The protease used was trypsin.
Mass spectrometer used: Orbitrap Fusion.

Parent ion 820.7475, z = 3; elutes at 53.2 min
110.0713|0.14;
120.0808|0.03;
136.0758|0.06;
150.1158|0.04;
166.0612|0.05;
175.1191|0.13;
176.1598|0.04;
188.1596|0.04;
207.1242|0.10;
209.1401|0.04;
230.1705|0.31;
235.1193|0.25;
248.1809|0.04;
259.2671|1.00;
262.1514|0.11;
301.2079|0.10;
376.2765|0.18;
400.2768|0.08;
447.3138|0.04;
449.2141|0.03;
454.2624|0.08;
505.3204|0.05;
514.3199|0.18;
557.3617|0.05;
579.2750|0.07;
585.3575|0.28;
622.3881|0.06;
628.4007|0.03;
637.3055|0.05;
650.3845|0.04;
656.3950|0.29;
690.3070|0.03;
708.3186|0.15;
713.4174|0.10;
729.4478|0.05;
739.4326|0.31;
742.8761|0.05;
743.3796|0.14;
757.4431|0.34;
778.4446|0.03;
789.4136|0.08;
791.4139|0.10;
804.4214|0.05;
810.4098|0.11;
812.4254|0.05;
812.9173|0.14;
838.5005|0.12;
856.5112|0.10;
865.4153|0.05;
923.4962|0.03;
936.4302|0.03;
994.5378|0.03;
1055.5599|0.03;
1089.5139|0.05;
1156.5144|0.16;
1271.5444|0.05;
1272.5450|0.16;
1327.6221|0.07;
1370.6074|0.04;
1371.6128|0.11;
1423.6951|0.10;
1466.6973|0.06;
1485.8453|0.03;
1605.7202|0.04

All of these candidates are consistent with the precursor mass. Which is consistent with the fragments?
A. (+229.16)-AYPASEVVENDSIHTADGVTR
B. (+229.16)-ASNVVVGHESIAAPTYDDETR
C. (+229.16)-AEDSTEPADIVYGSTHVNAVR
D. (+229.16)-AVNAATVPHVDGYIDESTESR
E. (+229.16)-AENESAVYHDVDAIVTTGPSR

Choose D, (+229.16)-AVNAATVPHVDGYIDESTESR. Matched fragment ions of the b and y series: 2 for A, 3 for B, 2 for C, 15 for D and 3 for E.

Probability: 99%
Peaks accounted for:
* 110.0713 = immonium H
* 136.0758 = immonium Y
* 175.1191 = y1+
* 230.1705 = intact tag
* 262.1514 = y2+
* 301.2079 = b1+
* 400.2768 = b2+
* 449.2141 = internal PHVD
* 514.3199 = b3+
* 557.3617 = a4+
* 579.2750 = y5+
* 585.3575 = b4+
* 628.4007 = a5+
* 656.3950 = b5+
* 690.3070 = y6-H2O+
* 708.3186 = y6+
* 729.4478 = a6+
* 739.4326 = b6-H2O+
* 757.4431 = b6+
* 838.5005 = b7-H2O+
* 856.5112 = b7+
* 936.4302 = y8+
* 1156.5144 = y10+
* 1271.5444 = y11+
* 1370.6074 = y12+